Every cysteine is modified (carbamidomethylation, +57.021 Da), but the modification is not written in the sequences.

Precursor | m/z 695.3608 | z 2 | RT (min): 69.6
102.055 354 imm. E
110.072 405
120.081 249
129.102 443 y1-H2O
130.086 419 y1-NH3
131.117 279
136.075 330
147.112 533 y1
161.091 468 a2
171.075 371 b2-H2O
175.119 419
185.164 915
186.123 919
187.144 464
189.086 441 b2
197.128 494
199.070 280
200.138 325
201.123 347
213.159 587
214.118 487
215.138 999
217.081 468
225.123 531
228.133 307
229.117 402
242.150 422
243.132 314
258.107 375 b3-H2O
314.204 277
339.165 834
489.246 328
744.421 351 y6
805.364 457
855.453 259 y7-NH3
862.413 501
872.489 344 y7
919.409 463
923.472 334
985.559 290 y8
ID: TSSELQEQLNLK
Estimated confidence: very likely, 90%
Modifications: none; Theoretical neutral mass: 1388.7147 Da; Bond coverage: 5 of 11; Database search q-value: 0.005; Measured neutral mass: 1388.707 Da

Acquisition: The digestion used trypsin. Instrument: Q Exactive, HCD.